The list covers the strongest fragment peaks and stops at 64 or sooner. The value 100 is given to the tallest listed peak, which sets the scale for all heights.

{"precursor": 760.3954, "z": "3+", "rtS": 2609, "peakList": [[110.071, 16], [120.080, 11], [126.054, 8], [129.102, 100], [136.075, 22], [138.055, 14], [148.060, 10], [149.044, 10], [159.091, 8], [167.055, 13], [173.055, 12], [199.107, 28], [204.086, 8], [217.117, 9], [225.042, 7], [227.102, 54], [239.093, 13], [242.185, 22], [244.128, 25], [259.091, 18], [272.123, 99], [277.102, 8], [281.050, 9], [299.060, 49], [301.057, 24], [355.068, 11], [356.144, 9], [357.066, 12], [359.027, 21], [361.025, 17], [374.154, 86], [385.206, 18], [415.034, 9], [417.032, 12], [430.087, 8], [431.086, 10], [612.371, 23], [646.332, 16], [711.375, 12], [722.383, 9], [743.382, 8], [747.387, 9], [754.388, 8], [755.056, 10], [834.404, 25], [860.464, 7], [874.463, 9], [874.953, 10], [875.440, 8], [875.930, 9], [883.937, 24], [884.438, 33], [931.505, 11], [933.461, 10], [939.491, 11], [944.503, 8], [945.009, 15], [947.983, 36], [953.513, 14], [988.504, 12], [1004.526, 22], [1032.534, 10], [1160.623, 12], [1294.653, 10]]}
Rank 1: DGVIKVFNDMKVRKSSTPEE, 99%
Modifications: none
Formula: C98H163N27O33S
Mass error: +0.7 ppm
Explained intensity: 56%
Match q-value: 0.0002
Species: Homo sapiens
Precursor neutral mass: 2278.164 Da
Peaks accounted for: b3+ (272.123), y3+ (374.154), internal PE (227.102), y16++ (947.983), y15++ M+1 (884.438), internal TP (199.107), a3+ (244.128), y14++ (834.404), y15++ (883.937), b6+ (612.371), y17++ (1004.526), internal IK (242.185), y2-H2O+ (259.091), b4+ (385.206), y11++ (646.332), b17-H2O++ M+1 (945.009), b17++ (953.513), y10+ (1160.623), b9+ (988.504), b2+ (173.055), immonium F (120.080), y1+ (148.060), y8+ (933.461), y9+ (1032.534), y3-H2O+ (356.144), y2+ (277.102), prec-H2O+++ (754.388), b17-H2O++ (944.503)

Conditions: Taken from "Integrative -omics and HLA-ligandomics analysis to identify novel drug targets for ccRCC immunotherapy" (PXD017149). Sample origin: Homo sapiens. Conditions of this sample: material: tumor tissue; clinical group: clear cell renal cell carcinoma; extract: HLA class II peptides (Tü39 and L243 immunoprecipitation). These are peptides measured without any protease digest. Data were collected with HCD fragmentation on LTQ Orbitrap.